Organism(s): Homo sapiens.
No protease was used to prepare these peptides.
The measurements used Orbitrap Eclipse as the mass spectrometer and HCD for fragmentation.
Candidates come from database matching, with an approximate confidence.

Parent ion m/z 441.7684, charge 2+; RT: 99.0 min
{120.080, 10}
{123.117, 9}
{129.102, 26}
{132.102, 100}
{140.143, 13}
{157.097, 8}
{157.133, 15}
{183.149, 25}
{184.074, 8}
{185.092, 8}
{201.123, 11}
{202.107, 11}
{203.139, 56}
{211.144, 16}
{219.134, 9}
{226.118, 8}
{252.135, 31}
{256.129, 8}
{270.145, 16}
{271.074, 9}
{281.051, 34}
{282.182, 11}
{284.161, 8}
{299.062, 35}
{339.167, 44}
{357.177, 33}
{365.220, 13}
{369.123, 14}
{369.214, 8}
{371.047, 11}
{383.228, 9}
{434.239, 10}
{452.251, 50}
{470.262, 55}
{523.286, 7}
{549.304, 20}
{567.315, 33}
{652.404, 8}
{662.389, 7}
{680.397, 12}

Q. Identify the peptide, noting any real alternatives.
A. SPATLPLAL (prob. 0.90); else EQVIPIAL (prob. 0.05)
The fragments do not clearly separate these candidates.

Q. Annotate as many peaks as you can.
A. 132.102 y1 | 203.139 y2 | 185.092 b2 | 256.129 b3 | 357.177 b4 | 470.262 b5 | 567.315 b6 | 680.397 b7 | 339.167 b4-H2O | 452.251 b5-H2O | 549.304 b6-H2O | 662.389 b7-H2O | 157.097 a2 | 652.404 a7 | 183.149 internal LP-CO | 211.144 internal LP | 252.135 internal PAT-H2O | 270.145 internal PAT | 282.182 internal PLA | 383.228 internal PATL

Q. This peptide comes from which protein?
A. Protein AF-17 (MLLT6, P55198), residues 843 to 851.